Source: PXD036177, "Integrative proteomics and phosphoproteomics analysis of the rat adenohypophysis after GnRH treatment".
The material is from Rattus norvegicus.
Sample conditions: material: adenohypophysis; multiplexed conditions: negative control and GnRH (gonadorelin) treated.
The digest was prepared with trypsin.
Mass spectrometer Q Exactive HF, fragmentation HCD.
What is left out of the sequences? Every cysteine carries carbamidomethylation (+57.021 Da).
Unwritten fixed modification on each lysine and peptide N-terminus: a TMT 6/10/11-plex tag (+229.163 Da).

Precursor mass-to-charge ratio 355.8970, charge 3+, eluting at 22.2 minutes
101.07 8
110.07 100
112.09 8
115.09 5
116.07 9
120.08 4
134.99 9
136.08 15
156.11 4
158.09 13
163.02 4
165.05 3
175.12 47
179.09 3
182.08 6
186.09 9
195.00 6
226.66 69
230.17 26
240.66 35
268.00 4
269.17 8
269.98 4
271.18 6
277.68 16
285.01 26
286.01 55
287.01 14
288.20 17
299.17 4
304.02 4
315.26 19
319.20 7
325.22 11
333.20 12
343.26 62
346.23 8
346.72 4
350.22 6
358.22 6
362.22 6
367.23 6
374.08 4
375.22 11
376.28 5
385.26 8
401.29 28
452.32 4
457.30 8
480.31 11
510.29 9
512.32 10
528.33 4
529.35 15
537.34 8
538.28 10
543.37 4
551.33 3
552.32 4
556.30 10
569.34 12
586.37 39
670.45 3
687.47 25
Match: LHGQLLR [99%]
Calculated monoisotopic mass: 1064.6658 Da
Error: +3.2 ppm
Cleavages seen: 6 of 6
Residues whose order the peaks leave open: none
Fragment ions:
ion	m/z
immonium Q	101.07
immonium H	110.07
immonium R-NH3	112.09
y1-NH3	158.09
y1	175.12
int. GQ	186.09
whole tag	230.17
b2++	240.66
b3++	269.17
y2-NH3	271.18
y2	288.20
int. GQL	299.17
a1	315.26
b4++	333.20
b1	343.26
parent-NH3+++	350.22
y6++	362.22
y3	401.29
a2	452.32
b2	480.31
y4-NH3	512.32
y4	529.35
b3	537.34
y5-NH3	569.34
y5	586.37